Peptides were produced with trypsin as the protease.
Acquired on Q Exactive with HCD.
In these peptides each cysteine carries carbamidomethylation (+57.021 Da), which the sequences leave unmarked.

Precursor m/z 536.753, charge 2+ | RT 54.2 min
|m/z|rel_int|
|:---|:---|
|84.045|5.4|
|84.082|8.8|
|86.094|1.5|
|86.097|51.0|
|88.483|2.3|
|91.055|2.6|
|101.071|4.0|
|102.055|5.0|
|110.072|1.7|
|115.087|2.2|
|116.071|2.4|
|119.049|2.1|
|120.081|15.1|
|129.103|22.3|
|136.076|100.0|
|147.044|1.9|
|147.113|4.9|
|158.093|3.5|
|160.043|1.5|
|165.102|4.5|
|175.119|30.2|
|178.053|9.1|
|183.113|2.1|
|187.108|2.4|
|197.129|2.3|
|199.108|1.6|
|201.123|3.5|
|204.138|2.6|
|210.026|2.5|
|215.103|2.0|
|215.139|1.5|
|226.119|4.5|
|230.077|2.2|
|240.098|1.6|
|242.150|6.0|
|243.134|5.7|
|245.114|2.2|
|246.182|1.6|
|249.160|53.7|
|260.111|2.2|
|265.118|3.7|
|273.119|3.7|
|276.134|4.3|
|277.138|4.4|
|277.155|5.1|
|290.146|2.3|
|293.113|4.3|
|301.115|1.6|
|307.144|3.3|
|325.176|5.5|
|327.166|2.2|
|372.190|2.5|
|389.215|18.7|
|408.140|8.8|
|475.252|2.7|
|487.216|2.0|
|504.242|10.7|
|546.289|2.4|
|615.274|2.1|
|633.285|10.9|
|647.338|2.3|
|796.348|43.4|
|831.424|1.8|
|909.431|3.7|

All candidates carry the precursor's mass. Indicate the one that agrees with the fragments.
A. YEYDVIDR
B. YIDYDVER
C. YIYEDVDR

Pick C, YIYEDVDR. Match counts for b and y ions: 4 for A, 4 for B and 8 for C.

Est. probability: 99%
What each peak is: y1+ = 175.119; y2+ = 290.146; y3+ = 389.215; y4+ = 504.242; y5+ = 633.285; y6+ = 796.348; y7+ = 909.431; b2+ = 277.155; y1-NH3+ = 158.093; y2-NH3+ = 273.119; y3-NH3+ = 372.190; y4-NH3+ = 487.216; y5-H2O+ = 615.274; a2+ = 249.160; int. DV-CO = 187.108; int. DV = 215.103; int. YE-CO = 265.118; int. YE = 293.113; int. YED = 408.140; Imm-E-H2O = 84.045; Imm-L/I = 86.097; Imm-E = 102.055; Imm-Y = 136.076